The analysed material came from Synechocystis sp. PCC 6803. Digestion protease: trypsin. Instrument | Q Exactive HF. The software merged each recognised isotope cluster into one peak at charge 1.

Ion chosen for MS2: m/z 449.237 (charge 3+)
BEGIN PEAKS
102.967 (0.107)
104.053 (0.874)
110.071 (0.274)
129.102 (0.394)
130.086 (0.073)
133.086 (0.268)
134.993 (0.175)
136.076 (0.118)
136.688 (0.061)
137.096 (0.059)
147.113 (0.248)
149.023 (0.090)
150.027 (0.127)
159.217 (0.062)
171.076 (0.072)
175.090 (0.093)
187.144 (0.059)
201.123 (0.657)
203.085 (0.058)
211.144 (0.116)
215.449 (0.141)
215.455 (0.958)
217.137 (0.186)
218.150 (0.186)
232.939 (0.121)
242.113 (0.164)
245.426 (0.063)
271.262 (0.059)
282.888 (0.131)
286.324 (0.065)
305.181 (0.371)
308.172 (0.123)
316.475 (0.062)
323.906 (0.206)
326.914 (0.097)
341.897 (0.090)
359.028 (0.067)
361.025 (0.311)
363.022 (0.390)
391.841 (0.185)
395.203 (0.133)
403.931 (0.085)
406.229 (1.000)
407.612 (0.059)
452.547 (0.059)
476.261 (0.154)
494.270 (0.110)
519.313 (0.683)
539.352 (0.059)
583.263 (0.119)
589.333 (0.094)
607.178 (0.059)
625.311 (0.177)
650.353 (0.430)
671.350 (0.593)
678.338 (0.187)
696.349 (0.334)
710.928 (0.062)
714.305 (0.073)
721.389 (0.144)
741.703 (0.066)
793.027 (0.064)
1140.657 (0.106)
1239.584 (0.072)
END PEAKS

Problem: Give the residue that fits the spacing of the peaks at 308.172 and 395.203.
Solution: The gap amounts to 87.031; the matching residue is serine (S) at residue mass 87.032.

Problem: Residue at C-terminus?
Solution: It is lysine (K).

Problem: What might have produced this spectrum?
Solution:
  IGHSVMAMITSAK	0.99

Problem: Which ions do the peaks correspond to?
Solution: 406.229: y4, 104.053: imm(M), 519.313: y5, 201.123: y2-NH3, 650.353: y6, 129.102: y1-H2O, 305.181: y3, 696.349: b7, 110.071: imm(H), 147.113: y1, 678.338: b7-H2O, 218.150: y2, 625.311: b6, 721.389: y7, 395.203: b4, 308.172: b3, 494.270: b5, 175.090: MA-CO internal, 130.086: y1-NH3, 203.085: MA internal

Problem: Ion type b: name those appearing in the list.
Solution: b3, b4, b5, b6 and b7.

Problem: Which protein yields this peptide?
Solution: Sll1130 protein (sll1130, P73488), residues 41 to 53.